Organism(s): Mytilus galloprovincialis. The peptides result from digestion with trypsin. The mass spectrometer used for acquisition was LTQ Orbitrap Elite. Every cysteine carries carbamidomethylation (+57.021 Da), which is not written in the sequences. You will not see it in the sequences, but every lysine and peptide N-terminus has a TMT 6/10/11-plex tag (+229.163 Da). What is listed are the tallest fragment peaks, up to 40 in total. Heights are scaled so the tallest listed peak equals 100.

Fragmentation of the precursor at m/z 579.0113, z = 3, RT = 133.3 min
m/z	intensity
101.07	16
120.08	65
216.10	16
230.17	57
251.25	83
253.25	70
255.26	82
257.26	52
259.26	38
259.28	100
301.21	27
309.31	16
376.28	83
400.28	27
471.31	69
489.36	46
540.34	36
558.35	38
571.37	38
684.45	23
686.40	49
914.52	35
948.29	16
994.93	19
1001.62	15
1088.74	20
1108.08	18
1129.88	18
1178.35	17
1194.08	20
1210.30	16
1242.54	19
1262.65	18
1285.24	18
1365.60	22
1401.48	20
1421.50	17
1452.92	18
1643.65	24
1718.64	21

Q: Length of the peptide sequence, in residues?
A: The peptide has 12 residues.

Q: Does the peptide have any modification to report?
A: None.

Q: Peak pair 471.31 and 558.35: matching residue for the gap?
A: Difference 87.04, in line with serine (S) (residue mass 87.03).

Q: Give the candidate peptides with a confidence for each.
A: AVASQLDANFLK - secure

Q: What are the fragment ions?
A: 101.07 imm. Q; 120.08 imm. F; 230.17 intact tag; 301.21 b1; 376.28 y1; 400.28 b2; 471.31 b3; 489.36 y2; 540.34 b4-18; 558.35 b4; 686.40 b5; 914.52 b7

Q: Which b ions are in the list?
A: b1, b2, b3, b4, b5 and b7.

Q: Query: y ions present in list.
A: y1 and y2.

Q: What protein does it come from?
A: 26S proteasome regulatory subunit T4 (MGAL_10B060207, A0A8B6G690), residues 189 to 200 (not unique: other genes encoding it, 1).